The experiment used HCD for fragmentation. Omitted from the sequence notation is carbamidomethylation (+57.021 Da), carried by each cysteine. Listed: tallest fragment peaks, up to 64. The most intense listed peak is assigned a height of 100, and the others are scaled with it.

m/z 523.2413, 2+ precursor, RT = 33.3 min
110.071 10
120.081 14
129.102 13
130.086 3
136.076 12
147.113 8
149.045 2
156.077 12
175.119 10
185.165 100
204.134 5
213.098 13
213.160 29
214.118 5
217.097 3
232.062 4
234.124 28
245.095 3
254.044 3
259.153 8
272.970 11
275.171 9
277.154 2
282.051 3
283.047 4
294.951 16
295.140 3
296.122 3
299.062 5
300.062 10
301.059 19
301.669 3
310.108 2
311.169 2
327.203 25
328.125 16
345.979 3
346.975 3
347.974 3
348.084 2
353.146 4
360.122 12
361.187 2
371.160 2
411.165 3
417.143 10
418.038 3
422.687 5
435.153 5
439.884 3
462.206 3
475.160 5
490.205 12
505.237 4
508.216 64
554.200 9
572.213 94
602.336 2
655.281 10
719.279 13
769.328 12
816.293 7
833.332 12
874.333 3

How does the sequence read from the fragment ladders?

The uncharged mass of the precursor at m/z 523.2413 (2+) is 1044.468 Da.

Start at 19.018 (water plus a proton) and follow the y series from the C-terminus:
y1 156.077: +137.059 = H
y2 213.098: +57.021 = G
y3 328.125: +115.027 = D
y4 475.160: +147.035 = M(+15.99)
y5 572.213: +97.053 = P
y6 719.279: +147.066 = F
Interval from the last y ion to the full peptide (MH+): 326.20 = a stretch of undetermined residues

Here is the b series, read from the N-terminus and starting from a proton (1.007):
b2 213.160: +212.153 = a gap that fits L/I + V (order open)
b3 327.203: +114.043 = N

From these steps alone: {212.153}NFPM[Oxidation]DGH.

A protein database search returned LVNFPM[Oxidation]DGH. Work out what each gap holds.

- LV: calculated 212.152, observed 212.153
The peptide's calculated mass is 1044.470 Da.

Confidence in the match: 99%
What each peak is: imm H 110.071 | imm F 120.081 | y1 156.077 | a2 185.165 | y2 213.098 | b2 213.160 | internal VN 214.118 | internal PM[Oxidation] 245.095 | b3 327.203 | y3 328.125 | internal PM[Oxidation]D 360.122 | internal VNF 361.187 | y4-CH4SO 411.165 | internal PM[Oxidation]DG 417.143 | y4 475.160 | y5-CH4SO 508.216 | y5-H2O 554.200 | y5 572.213 | y6-CH4SO 655.281 | y6 719.279 | y7-CH4SO 769.328 | y7-NH3 816.293